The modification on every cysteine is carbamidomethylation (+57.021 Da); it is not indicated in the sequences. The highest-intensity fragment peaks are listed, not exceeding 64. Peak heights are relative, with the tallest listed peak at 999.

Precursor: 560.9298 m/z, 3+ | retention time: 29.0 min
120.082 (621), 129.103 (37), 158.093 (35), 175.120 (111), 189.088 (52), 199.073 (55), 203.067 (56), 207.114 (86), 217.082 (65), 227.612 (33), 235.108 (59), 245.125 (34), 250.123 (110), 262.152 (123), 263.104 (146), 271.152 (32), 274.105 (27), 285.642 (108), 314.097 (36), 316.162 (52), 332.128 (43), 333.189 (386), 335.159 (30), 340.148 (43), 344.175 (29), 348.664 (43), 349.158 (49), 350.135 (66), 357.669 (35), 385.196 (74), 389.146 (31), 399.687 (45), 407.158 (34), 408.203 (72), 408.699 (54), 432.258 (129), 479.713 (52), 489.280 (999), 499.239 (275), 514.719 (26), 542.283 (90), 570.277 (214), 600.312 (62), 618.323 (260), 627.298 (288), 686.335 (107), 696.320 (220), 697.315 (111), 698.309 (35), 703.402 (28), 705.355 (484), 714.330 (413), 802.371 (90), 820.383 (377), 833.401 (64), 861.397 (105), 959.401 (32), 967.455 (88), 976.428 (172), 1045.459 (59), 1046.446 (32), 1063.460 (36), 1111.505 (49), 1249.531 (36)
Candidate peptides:
  RNNNAGSFDSEGVASR (very high)
Modified residues: none
Calculated monoisotopic mass: 1679.7612 Da
Precursor mass error: +3.8 ppm
Matched intensity: 91%
Protein match: Protein cordon-bleu (COBL, O75128)
Protein's organism: Homo sapiens
Measured neutral mass: 1679.768 Da
Order not fixed by the main ion series: R1-N2
Matched peaks: F immonium 120.082, y1-NH3 158.093, y1 175.120, internal SE-CO 189.088, internal SE-H2O 199.073, internal DS 203.067, internal SF-CO 207.114, internal SE 217.082, internal SF 235.108, y2-NH3 245.125, b4²⁺ 250.123, y2 262.152, internal FD 263.104, b2 271.152, internal SEG 274.105, b5²⁺ 285.642, y3-NH3 316.162, y3 333.189, y7-H2O²⁺ 344.175, b7-H2O²⁺ 348.664, b7-NH3²⁺ 349.158, internal SFD 350.135, b7²⁺ 357.669, b3 385.196, internal GSFD 407.158, y4 432.258, b9-H2O²⁺ 479.713, y5 489.280, b4 499.239, a5 542.283, b5 570.277, y6-H2O 600.312, y6 618.323, b6 627.298, a7 686.335, b7-H2O 696.320, y7 705.355, b7 714.330, y8-H2O 802.371, y8 820.383, a8 833.401, b8 861.397, b9-NH3 959.401, y9 967.455, b9 976.428, b10 1063.460, y11 1111.505, b12 1249.531

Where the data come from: Sample origin: Homo sapiens. Tandem mass spectra were obtained by HCD.